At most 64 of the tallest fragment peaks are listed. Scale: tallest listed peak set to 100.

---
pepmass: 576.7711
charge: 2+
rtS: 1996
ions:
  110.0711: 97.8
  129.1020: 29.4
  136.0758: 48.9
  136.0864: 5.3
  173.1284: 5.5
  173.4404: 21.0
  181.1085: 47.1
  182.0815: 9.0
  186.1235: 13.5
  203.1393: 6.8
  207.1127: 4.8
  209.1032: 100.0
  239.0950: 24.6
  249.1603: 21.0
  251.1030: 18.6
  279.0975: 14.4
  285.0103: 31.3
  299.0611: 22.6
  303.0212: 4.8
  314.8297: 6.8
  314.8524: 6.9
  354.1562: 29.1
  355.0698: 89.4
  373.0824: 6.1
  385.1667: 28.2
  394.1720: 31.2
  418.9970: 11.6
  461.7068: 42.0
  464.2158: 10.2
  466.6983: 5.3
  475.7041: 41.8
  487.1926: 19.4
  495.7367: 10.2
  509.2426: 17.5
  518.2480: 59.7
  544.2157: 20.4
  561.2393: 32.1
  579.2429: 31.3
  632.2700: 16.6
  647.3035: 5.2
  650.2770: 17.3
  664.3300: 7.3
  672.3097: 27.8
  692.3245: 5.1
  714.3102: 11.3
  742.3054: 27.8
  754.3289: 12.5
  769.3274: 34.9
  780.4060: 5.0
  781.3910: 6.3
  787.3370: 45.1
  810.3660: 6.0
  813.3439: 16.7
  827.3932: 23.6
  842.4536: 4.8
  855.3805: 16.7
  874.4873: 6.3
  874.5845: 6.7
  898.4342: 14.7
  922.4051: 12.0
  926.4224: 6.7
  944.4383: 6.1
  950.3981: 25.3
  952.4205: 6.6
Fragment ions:
203.1393 → y_2 +IA
944.4383 → y_8
209.1032 → b_2 +HA
487.1926 → b_4 +YD
544.2157 → b_5 +G
672.3097 → b_6 +K
787.3370 → b_7 +D
394.1720 → b_7++
950.3981 → b_8 +Y
475.7041 → b_8++
926.4224 → y_8-H2O
354.1562 → b_3-H2O
769.3274 → b_7-H2O
385.1667 → b_7-H2O++
466.6983 → b_8-H2O++
181.1085 → a_2
922.4051 → a_8
186.1235 → GK internal
251.1030 → YD-CO internal
279.0975 → YD internal
464.2158 → YDGK internal
110.0711 → Imm-H
136.0758 → Imm-Y
Sequence: HAYDGKDYIA, probability 0.99
Formula: C52H73N13O17 | Error: +2.5 ppm | Share of listed intensity explained: 49% | Bond coverage: 6 of 9 | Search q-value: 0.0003 | Residues whose order the peaks leave open: H1-A2, Y3-D4, I9-A10

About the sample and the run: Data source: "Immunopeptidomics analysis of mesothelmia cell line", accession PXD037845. Sample from Homo sapiens. Proteolytic digestion was not part of the sample preparation. The data come from Orbitrap Fusion.